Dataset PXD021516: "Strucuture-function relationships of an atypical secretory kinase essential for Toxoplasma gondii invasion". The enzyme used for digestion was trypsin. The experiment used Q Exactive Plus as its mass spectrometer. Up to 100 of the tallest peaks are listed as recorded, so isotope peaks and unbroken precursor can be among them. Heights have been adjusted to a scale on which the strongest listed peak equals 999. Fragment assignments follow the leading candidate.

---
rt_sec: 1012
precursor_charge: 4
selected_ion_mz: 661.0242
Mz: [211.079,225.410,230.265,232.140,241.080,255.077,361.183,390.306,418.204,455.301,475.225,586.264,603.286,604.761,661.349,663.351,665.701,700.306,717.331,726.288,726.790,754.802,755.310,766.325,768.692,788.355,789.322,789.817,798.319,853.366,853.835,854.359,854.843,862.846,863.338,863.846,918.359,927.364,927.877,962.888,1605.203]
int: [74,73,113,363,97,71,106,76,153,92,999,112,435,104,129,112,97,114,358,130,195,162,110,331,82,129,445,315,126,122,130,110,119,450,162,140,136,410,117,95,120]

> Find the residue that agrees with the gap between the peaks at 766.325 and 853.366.
Delta = 87.041; match: serine (S) (residue mass 87.032).

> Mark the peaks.
475.225: y5 | 862.846: b17^2 | 789.322: b16-H2O^2 | 603.286: y6 | 927.364: b18^2 | 232.140: y2 | 717.331: y7 | 766.325: b8 | 789.817: b16-H2O^2 isotope | 726.790: b14^2 isotope | 754.802: b15^2 | 418.204: y4 | 918.359: b18-H2O^2 | 726.288: b14^2 | 853.835: b17-H2O^2 | 788.355: y8 | 798.319: b16^2 | 853.366: b9 | 700.306: y7-NH3 | 586.264: y6-NH3 | 755.310: b15^2 isotope | 361.183: y3 | 962.888: b19^2

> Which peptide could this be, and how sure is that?
GGGDRDAHSPQEEDGSEEANQGGEGR
Certainty: 0.99